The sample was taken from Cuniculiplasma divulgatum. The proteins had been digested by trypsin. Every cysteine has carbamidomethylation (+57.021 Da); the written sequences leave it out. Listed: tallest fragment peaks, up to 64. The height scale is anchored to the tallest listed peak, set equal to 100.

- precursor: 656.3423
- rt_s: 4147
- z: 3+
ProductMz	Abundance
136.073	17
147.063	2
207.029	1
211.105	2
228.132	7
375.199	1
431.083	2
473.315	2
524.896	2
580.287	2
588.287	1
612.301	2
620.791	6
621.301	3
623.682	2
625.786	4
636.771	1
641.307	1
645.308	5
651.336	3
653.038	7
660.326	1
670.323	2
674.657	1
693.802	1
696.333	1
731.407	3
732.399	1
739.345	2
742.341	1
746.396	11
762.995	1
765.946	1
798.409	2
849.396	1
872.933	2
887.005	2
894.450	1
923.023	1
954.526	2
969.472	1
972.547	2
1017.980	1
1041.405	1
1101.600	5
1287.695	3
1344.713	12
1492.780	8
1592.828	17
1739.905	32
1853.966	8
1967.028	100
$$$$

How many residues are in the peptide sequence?
The peptide is 17 residues long.

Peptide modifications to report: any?
No reportable modification.

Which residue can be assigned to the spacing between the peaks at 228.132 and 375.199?
The gap comes to 147.067. The residue that fits is phenylalanine (F), residue mass 147.068.

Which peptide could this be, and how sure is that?
LNFTFGSVEQLEEGIKR [0.99]

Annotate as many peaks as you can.
* 211.11 = b2-NH3
* 228.13 = b2
* 375.20 = b3
* 473.32 = y4
* 731.41 = y6
* 746.40 = y13(2+)
* 954.53 = y8-H2O
* 972.55 = y8
* 1101.60 = y9
* 1287.70 = y11
* 1344.71 = y12
* 1592.83 = y14
* 1739.91 = y15
* 1853.97 = y16
* 1967.03 = prec